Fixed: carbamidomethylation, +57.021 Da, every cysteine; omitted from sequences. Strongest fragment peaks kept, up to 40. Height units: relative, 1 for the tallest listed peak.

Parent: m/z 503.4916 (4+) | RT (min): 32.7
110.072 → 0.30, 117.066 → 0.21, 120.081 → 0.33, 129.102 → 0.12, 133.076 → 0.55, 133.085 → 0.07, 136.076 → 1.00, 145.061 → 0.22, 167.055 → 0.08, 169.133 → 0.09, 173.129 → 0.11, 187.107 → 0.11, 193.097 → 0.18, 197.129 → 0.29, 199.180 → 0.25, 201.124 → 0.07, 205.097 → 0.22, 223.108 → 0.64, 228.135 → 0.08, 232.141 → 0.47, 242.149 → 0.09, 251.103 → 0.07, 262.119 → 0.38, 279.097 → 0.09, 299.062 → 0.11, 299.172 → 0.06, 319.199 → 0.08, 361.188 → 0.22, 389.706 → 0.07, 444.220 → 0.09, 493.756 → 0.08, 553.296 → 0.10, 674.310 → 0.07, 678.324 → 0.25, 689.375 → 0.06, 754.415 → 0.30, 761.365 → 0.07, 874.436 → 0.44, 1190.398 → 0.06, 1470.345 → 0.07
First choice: SGYDVAGHVNHPVFSPDGR, probability 85%
Modified residues: none | Calculated mass: 2009.9344 Da | Explained intensity: 48%
Annotated peaks: [(232.141, "y2"), (444.220, "y4"), (678.324, "y6"), (874.436, "y8"), (145.061, "b2"), (117.066, "a2"), (169.133, "internal-PV-CO"), (197.129, "internal-PV"), (228.135, "internal-VAG"), (251.103, "internal-YD-CO"), (279.097, "internal-YD"), (110.072, "immonium H"), (120.081, "immonium F"), (136.076, "immonium Y")]

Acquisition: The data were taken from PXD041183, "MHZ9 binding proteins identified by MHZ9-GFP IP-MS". The sample is from Oryza sativa. Conditions of this sample: material: etiolated seedlings; treatment: ethylene; dose: 10 μL/L; time: 8 h ethylene, 2-day-old seedlings; extract: GFP-Trap immunoprecipitation. Proteins were proteolysed with trypsin. The peptides were measured on Q Exactive.